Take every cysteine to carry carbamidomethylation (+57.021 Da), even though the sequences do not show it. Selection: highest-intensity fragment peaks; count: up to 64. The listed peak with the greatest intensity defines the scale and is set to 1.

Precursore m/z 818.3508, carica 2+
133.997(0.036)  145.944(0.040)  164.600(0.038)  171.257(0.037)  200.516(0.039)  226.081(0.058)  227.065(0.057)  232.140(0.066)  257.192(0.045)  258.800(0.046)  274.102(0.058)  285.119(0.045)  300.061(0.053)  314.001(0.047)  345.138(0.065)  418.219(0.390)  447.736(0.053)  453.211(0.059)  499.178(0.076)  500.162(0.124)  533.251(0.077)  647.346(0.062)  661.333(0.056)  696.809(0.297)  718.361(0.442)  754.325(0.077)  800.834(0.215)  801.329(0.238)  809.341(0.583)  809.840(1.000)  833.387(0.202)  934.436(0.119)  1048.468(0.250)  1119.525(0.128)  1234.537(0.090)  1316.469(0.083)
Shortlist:
  QDTGDANTN(+0.98)GKDWGR, probability 99%
Modified residues: deamidation on N9
Chemical formula: C65H98N22O28
Monoisotopic mass: 1634.6921 Da
Precursor mass error: -3.1 ppm
Intensity explained: 79%
Cleavages seen: 13 of 14
Taxon: Homo sapiens
Order taken from the database: G14-R15
Peak assignments: 809.840 prec-NH3^2; 809.341 prec-H2O^2; 718.361 y6; 418.219 y3; 696.809 y13^2; 1048.468 y9; 833.387 y7; 1119.525 y10; 500.162 b5-NH3; 934.436 y8; 1234.537 y11; 533.251 y4; 754.325 y14^2; 499.178 b5-H2O; 232.140 y2; 345.138 b3; 226.081 b2-H2O; 274.102 internal DTG; 227.065 b2-NH3; 661.333 y5

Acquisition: The biological source of the sample is Homo sapiens. The fragments were produced by HCD.